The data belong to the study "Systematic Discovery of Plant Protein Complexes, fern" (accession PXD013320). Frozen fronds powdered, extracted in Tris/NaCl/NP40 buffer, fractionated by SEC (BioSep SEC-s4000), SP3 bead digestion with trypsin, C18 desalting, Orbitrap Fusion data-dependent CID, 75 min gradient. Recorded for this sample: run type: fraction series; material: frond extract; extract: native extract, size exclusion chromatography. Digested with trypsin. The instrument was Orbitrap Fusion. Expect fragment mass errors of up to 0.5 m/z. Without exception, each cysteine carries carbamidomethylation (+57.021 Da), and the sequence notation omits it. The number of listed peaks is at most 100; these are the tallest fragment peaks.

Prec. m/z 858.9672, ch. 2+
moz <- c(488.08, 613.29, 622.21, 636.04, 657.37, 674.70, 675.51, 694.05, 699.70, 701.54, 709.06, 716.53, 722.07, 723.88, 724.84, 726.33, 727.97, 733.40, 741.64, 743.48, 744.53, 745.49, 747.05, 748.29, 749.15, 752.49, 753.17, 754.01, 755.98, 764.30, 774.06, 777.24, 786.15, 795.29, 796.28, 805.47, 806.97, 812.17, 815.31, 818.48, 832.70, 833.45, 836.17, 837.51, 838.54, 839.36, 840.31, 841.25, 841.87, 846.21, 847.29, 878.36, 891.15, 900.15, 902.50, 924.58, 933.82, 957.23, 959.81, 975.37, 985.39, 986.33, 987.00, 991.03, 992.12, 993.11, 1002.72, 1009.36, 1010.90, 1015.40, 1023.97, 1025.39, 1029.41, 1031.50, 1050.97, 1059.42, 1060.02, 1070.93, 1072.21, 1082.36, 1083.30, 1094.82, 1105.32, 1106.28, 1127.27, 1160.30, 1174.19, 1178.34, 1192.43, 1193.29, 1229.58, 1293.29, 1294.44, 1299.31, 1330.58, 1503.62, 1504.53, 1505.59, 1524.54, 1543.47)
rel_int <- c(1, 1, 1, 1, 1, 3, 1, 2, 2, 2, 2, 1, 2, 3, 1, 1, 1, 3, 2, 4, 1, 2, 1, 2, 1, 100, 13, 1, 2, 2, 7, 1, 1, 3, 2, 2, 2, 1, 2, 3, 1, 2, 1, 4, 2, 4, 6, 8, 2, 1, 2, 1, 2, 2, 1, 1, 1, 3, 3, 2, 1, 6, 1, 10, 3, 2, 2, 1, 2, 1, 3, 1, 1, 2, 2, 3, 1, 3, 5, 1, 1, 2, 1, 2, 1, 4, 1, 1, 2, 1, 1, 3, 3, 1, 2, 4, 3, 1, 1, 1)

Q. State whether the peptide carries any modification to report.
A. None.

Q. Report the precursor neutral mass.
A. Computed: 1715.920 Da. Method: (m/z − 1.00728) × 2.

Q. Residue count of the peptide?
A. Peptide length = 15 residues.

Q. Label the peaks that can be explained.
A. y13++ (752.49) | b8-NH3+ (837.51) | b8-NH3+ isotope (838.54)

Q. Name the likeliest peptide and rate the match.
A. NVPLTSNQVEFSLLR (good, 95%)